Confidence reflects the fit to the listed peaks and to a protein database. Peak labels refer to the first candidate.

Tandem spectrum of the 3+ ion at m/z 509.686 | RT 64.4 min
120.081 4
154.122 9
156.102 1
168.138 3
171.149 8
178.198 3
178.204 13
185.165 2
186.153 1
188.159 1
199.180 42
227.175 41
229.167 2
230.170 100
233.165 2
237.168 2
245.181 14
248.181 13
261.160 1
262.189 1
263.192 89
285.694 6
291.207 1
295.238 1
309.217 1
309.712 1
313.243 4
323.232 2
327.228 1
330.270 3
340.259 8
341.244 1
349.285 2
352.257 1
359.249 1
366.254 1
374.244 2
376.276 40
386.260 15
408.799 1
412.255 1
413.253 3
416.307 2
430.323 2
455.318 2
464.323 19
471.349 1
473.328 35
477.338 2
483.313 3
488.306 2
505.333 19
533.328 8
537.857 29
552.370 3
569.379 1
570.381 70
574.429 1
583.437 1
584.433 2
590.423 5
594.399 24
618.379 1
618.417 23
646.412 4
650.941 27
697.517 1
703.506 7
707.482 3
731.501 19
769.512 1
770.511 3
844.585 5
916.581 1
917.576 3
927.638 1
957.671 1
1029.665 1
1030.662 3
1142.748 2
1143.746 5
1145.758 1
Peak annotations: 120.081 = imm(F), 199.180 = a2, 227.175 = b2, 230.170 = cleaved tag, 233.165 = int LF-CO, 237.168 = y2(2+), 261.160 = int LF, 285.694 = y3(2+), 340.259 = b3, 359.249 = y1-NH3, 374.244 = int LLF, 376.276 = y1, 455.318 = y2-H2O, 464.323 = y4(2+), 473.328 = y2, 477.338 = int FK[TMT6plex]-CO, 505.333 = int FK[TMT6plex], 537.857 = y5(2+), 552.370 = y3-H2O, 570.381 = y3, 594.399 = y6(2+), 618.417 = int LFK[TMT6plex], 650.941 = y7(2+), 707.482 = y8(2+), 731.501 = int LLFK[TMT6plex], 927.638 = y4, 957.671 = b6
Likeliest peptide: ILLLFK[TMT6plex]PPK[TMT6plex]
How sure: 99%
Modified residues: a TMT 6/10/11-plex tag on K6 and a TMT 6/10/11-plex tag on K9; Share of listed intensity explained: 66%; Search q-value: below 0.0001; Protein match: Band 3 anion transport protein (Slc4a1, P04919); Precursor neutral mass: 1526.036 Da; Order not shown by the fragments: none

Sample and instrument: Origin (species): Mus musculus. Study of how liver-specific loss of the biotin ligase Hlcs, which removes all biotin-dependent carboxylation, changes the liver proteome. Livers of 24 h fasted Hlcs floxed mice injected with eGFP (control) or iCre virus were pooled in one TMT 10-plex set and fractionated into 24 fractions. Recorded for this sample: run type: fraction series; material: liver; genotype: Hlcs floxed; time: 24 h fasted; tmt mix: eGFP-injected control and iCre-injected Hlcs liver knockout; fraction: 23. The digesting enzyme was trypsin. For these measurements the instrument was Orbitrap Fusion Lumos and fragmentation was done by HCD.